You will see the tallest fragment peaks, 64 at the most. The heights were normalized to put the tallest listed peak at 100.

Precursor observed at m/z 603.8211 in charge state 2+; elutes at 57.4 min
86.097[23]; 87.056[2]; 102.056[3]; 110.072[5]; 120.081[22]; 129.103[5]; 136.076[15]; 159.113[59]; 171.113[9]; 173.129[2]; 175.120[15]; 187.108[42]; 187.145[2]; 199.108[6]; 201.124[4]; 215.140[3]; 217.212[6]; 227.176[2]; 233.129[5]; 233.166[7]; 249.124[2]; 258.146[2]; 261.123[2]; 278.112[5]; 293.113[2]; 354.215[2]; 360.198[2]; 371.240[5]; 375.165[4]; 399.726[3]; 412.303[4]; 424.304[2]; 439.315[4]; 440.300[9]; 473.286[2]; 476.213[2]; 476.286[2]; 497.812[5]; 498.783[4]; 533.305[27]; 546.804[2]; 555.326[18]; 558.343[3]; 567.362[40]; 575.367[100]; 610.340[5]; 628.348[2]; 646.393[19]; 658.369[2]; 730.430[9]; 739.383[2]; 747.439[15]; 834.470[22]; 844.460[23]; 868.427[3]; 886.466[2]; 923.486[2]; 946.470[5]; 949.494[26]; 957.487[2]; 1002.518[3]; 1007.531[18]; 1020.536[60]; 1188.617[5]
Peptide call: SVADSTLGSLTR
Estimated confidence: 99%
Modifications: none
Elemental formula: C49H87N15O20
Theoretical neutral mass: 1205.6252 Da
Bonds covered: 8 of 11
From protein: Regulating synaptic membrane exocytosis protein 3 (RIMS3, Q9UJD0)
Location: 281-292
Protein's organism: Homo sapiens
Observed mass: 1205.628 Da
Residues whose order the peaks leave open: S1-V2, S9-T11
Fragment ions:
mz,ion
86.10,Imm-L/I
159.11,a2
171.11,internal VA
173.13,internal SL-CO
175.12,y1
187.11,b2
187.15,internal TL-CO
201.12,internal SL
215.14,internal TL
258.15,b3
371.24,y3-H2O
476.29,y4
533.31,y5
646.39,y6
747.44,y7
834.47,y8
949.49,y9
1002.52,y10-H2O
1020.54,y10

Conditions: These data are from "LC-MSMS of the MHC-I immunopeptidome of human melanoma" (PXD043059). Origin (species): Homo sapiens. The sample: extract: MHC class I immunoprecipitated peptides. The peptides went into the measurement without being digested by a protease. Source instrument: orbitrap.